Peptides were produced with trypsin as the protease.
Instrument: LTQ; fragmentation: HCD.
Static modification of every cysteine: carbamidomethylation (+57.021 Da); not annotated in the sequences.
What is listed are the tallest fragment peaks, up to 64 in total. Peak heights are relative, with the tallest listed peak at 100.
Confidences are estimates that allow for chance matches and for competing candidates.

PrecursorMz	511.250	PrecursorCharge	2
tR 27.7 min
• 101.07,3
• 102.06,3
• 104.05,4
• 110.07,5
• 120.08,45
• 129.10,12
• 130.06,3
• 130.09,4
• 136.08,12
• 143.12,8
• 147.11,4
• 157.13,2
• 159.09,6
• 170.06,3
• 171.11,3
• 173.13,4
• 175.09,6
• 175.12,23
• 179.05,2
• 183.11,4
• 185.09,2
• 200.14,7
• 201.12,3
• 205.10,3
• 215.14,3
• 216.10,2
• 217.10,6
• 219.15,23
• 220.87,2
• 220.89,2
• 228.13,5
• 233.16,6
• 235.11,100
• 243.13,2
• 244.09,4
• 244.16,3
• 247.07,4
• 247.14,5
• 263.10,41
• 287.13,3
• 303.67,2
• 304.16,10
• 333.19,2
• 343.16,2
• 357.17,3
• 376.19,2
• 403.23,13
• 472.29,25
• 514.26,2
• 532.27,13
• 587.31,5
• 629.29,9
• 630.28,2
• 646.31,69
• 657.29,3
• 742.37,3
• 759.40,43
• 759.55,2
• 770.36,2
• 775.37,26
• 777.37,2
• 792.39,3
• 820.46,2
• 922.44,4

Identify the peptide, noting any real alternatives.
DFINEVER [99%]

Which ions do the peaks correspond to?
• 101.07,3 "none"
• 102.06,3 "Imm-E"
• 104.05,4 "none"
• 110.07,5 "none"
• 120.08,45 "Imm-F"
• 129.10,12 "none"
• 130.06,3 "none"
• 130.09,4 "none"
• 136.08,12 "none"
• 143.12,8 "none"
• 147.11,4 "none"
• 157.13,2 "none"
• 159.09,6 "none"
• 170.06,3 "none"
• 171.11,3 "none"
• 173.13,4 "none"
• 175.09,6 "none"
• 175.12,23 "y1"
• 179.05,2 "none"
• 183.11,4 "none"
• 185.09,2 "none"
• 200.14,7 "int(IN-CO)"
• 201.12,3 "none"
• 205.10,3 "none"
• 215.14,3 "none"
• 216.10,2 "int(NE-CO)"
• 217.10,6 "none"
• 219.15,23 "none"
• 220.87,2 "none"
• 220.89,2 "none"
• 228.13,5 "int(IN)"
• 233.16,6 "none"
• 235.11,100 "a2"
• 243.13,2 "none"
• 244.09,4 "int(NE)"
• 244.16,3 "none"
• 247.07,4 "none"
• 247.14,5 "none"
• 263.10,41 "b2"
• 287.13,3 "y2-NH3"
• 303.67,2 "none"
• 304.16,10 "y2"
• 333.19,2 "none"
• 343.16,2 "int(NEV)"
• 357.17,3 "int(INE)"
• 376.19,2 "b3"
• 403.23,13 "y3"
• 472.29,25 "none"
• 514.26,2 "y4-H2O"
• 532.27,13 "y4"
• 587.31,5 "none"
• 629.29,9 "y5-NH3"
• 630.28,2 "none"
• 646.31,69 "y5"
• 657.29,3 "none"
• 742.37,3 "y6-NH3"
• 759.40,43 "y6"
• 759.55,2 "none"
• 770.36,2 "none"
• 775.37,26 "none"
• 777.37,2 "none"
• 792.39,3 "none"
• 820.46,2 "none"
• 922.44,4 "none"

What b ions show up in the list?
b2 and b3.

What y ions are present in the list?
y1, y2, y3, y4, y5 and y6.

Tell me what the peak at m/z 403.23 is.
The peak at m/z 403.23 is assigned to y3, which represents the last 3 residues (VER), charge 1+.